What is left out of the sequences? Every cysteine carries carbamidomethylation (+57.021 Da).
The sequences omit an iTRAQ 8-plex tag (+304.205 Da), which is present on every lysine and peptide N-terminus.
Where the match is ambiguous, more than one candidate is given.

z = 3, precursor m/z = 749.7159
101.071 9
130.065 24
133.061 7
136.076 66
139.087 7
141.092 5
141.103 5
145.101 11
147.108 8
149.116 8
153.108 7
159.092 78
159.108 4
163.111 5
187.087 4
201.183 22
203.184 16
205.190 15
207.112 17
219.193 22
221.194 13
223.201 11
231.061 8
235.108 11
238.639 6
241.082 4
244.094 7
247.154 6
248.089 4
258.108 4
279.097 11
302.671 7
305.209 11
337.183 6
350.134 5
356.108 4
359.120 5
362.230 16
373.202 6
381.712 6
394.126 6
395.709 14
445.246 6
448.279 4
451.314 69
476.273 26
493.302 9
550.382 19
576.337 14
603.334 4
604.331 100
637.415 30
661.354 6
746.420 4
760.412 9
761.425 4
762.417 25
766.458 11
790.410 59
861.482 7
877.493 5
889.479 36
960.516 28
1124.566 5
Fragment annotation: 451.314 is y1; 550.382 is y2; 637.415 is y3; 766.458 is y4; 1124.566 is y7; 362.230 is b1; 476.273 is b2; 604.331 is b3; 790.410 is b4; 889.479 is b5; 960.516 is b6; 877.493 is y5-NH3; 448.279 is a2; 576.337 is a3; 762.417 is a4; 861.482 is a5; 207.112 is int AY-CO; 231.061 is int DD; 235.108 is int AY; 258.108 is int QE; 279.097 is int YD; 350.134 is int AYD; 359.120 is int DDQ; 101.071 is Imm-Q; 136.076 is Imm-Y; 159.092 is Imm-W; 305.209 is intact tag
Likeliest peptide: GNQWVAYDDQESVK
Chance of being right: 0.99
Lower-ranked matches: n/a
Modifications: only the fixed ones
Explained intensity: 68%
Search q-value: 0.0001
Order not shown by the fragments: D8-Q10

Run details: The sample is from Capra hircus. Sample conditions: strain: Anhui white goat; material: ovary; itraq mix: prepubertal and pubertal ovaries. The proteins were cleaved with trypsin. The experiment used Q Exactive HF as its mass spectrometer.